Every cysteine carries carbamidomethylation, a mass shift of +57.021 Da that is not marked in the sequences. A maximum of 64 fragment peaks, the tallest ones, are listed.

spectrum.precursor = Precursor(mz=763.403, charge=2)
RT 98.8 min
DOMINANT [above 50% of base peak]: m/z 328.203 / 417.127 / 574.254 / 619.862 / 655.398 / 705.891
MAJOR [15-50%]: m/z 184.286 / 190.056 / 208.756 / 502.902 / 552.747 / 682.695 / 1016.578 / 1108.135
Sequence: DGDEILIDIPNRR
Est. probability: 0.90
Chemical formula: C64H108N20O23 | Calculated monoisotopic mass: 1524.7896 Da | Matched intensity: 43% | Backbone bonds with an ion: 4 of 12 | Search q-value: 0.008 | Protein match: Dihydroxy-acid dehydratase (ilvD, O67009) | Precursor neutral mass: 1524.791 Da | Order not fixed by the main ion series: G2-D3, I5-D8, I9-R13
Assignments: 417.13 = b4, 619.86 = y10++, 655.40 = y5, 705.89 = y12++

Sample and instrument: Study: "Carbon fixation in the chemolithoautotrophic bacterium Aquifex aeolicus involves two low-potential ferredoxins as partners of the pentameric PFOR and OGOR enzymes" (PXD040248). This one is from Aquifex aeolicus. Conditions of this sample: strain: VF5; material: cells; medium: SME mineral medium with H2/CO2 and thiosulfate; time: late exponential phase; extract: soluble fraction. The proteins underwent trypsin digestion. The instrument in this experiment was Q Exactive; ions were fragmented by HCD.